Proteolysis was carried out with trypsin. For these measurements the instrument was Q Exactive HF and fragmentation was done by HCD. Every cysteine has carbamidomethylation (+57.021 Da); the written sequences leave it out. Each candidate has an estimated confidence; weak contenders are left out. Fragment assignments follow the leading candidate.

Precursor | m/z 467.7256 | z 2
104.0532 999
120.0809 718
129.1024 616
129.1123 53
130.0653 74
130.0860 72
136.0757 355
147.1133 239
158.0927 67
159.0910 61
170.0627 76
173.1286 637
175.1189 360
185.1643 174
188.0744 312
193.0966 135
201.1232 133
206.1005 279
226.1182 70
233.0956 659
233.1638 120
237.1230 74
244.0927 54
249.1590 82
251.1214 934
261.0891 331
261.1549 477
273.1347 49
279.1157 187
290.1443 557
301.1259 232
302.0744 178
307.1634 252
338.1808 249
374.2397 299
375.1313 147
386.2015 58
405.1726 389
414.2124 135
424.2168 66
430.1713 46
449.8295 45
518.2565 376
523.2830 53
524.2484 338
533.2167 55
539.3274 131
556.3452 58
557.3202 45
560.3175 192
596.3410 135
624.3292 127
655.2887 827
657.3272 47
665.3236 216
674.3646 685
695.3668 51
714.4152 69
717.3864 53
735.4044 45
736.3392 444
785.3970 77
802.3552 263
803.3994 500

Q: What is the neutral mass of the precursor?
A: Taking the proton mass 1.00728 off the m/z and then multiplying by 2 gives 933.437 Da.

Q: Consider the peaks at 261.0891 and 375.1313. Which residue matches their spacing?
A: The gap amounts to 114.0422; the matching residue is asparagine (N) at residue mass 114.0429.

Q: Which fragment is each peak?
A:
mz,ion
104.0532,Imm-M
129.1024,y1-H2O
130.0860,y1-NH3
147.1133,y1
159.0910,Imm-W
233.0956,a2
261.0891,b2
261.1549,y2
374.2397,y3
375.1313,b3
414.2124,int. NWL
430.1713,int. ENW
560.3175,y4
657.3272,y5-NH3
674.3646,y5
785.3970,y6-H2O
803.3994,y6

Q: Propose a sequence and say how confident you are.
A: MENWLNK, probability 99%
Another precursor seems to contribute: AKGEPIIATVGGYK, charge 3, m/z 468.60; its peaks: b4 386.2015, y4 424.2168, y5 523.2830, b6 596.3410, y6 624.3292, y7 695.3668